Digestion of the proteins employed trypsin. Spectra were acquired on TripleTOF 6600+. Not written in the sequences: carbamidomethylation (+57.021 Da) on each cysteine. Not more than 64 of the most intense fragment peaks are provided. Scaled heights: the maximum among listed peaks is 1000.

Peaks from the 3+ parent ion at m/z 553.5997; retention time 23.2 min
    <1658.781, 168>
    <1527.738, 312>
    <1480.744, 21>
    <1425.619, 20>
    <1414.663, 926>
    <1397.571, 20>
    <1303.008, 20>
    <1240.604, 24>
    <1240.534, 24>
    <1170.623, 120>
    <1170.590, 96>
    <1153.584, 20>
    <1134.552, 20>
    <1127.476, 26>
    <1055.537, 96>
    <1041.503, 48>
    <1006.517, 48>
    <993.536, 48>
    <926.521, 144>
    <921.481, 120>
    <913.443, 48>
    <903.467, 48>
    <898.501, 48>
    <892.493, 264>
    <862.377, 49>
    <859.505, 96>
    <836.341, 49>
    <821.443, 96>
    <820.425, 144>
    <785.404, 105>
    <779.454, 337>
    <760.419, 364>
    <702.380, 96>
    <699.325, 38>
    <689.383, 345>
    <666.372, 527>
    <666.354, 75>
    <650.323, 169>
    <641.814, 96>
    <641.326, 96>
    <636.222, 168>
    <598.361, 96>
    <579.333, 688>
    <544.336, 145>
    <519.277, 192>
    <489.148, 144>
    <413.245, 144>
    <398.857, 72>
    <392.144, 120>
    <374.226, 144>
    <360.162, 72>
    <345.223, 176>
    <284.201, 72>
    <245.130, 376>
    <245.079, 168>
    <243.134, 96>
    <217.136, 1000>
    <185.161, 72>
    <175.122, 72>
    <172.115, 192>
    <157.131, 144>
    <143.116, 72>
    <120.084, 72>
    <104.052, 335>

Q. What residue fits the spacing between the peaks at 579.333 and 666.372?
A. Gap of 87.039 observed, consistent with residue mass 87.032 for serine (S).

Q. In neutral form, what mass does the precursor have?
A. 1657.777 Da, where the mass equals 3 times (m/z − 1.00728).

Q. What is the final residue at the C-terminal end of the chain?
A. Arginine, symbol R.

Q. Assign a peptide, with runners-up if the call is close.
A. MLDEDEFLSPHGIR (confidence 99%)

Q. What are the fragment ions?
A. 175.122 [y1], 345.223 [y3], 579.333 [y5], 666.372 [y6], 779.454 [y7], 926.521 [y8], 1170.590 [y10], 650.323 [y11^2], 1414.663 [y12], 1527.738 [y13], 245.130 [b2], 360.162 [b3], 519.277 [y9-H2O^2], 1153.584 [y10-NH3], 641.326 [y11-H2O^2], 641.814 [y11-NH3^2], 699.325 [y12-NH3^2], 217.136 [a2], 1658.781 [p], 245.079 [internal DE], 392.144 [internal DEF], 489.148 [internal DEDE], 104.052 [M immonium]

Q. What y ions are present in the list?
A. y1, y3, y5, y6, y7, y8, y10, y11, y12 and y13.

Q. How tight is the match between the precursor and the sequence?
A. The error is +0.2 ppm relative to the theoretical m/z of 553.5996.

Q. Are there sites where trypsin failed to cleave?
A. It has none.

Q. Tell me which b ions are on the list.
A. b2 and b3.